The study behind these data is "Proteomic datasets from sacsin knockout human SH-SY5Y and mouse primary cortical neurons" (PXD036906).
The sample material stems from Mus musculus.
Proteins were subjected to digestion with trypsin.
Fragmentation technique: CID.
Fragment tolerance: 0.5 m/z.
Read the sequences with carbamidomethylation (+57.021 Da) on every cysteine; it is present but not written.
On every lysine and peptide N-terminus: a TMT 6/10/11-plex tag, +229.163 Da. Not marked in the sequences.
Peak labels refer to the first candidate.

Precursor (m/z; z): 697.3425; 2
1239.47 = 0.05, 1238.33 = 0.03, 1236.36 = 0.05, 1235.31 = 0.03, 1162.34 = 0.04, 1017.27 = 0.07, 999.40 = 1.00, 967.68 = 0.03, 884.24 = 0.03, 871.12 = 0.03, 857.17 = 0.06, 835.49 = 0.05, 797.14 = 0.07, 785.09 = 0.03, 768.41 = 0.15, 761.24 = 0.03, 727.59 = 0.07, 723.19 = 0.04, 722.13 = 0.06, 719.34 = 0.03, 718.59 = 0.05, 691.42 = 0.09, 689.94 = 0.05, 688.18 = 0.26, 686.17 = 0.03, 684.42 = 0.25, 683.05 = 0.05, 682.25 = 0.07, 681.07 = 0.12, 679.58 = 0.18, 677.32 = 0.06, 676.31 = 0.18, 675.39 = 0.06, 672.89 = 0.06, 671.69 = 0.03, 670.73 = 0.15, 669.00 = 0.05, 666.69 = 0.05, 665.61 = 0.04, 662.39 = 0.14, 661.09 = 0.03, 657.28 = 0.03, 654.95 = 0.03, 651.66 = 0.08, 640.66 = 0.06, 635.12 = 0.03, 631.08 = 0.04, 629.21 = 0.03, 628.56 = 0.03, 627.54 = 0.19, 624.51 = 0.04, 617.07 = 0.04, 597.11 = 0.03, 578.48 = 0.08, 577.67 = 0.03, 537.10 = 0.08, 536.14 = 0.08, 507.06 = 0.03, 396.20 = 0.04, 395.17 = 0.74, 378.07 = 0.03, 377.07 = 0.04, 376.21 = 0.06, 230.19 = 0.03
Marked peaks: 395.17 -> y3+ +YGR; 597.11 -> y5+ +SD; 857.17 -> y7+ +FL; 1017.27 -> y8+ +C; 537.10 -> b2+ +FC; 684.42 -> b3+ +F; 797.14 -> b4+ +L; 884.24 -> b5+ +S; 999.40 -> b6+ +D; 1162.34 -> b7+ +Y; 688.18 -> precursor-H2O++; 396.20 -> y3+ isotope
Best hit: FCFLSDYGR
Confidence in the match: very high, 99%
Other possibilities: none in contention
Elemental formula: C61[13C]4H93N14[15N]O17S | Monoisotopic mass: 1392.6699 Da | Intensity explained: 46% | Source protein: Transmembrane protein 145 (Tmem145, Q8C4U2) | Residues the ladder does not order: G8-R9